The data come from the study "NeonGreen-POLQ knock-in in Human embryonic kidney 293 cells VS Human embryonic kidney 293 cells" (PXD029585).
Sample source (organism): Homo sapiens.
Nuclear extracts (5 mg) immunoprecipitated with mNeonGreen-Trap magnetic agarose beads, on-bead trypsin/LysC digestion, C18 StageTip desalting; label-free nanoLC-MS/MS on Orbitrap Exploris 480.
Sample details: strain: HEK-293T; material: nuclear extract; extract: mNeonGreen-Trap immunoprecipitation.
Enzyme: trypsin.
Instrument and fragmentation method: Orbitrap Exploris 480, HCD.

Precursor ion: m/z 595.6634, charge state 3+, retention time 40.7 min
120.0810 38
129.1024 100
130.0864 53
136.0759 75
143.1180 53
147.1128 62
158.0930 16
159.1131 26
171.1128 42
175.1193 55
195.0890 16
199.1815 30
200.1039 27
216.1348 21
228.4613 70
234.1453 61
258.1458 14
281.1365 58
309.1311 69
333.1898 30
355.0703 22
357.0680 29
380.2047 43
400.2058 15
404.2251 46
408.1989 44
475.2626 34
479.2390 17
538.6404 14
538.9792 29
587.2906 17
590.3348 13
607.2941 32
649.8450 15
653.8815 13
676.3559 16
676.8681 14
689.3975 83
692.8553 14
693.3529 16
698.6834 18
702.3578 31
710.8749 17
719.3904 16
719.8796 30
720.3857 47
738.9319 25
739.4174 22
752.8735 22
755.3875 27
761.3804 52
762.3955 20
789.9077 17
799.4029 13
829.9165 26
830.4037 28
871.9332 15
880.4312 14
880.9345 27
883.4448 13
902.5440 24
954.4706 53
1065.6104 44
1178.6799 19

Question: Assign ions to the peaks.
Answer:
mz,ion
129.1024,y1-H2O
130.0864,y1-NH3
136.0759,imm. Y
143.1180,internal-VA-CO
147.1128,y1
171.1128,internal-VA
195.0890,internal-GH
200.1039,internal-AQ
216.1348,y2-H2O
234.1453,y2
281.1365,a4
309.1311,b4
380.2047,a5
408.1989,b5
479.2390,b6
538.6404,y14³⁺
607.2941,b7
653.8815,y11²⁺
676.3559,b13²⁺
689.3975,y12²⁺
702.3578,b8-H2O
710.8749,b14-H2O²⁺
719.8796,b14²⁺
720.3857,b8
738.9319,y13²⁺
883.4448,b9
902.5440,y8
954.4706,b10
1065.6104,y9
1178.6799,y10

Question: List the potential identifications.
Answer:
1. GGGHVAQIYAIRQSISK (prob. 99%)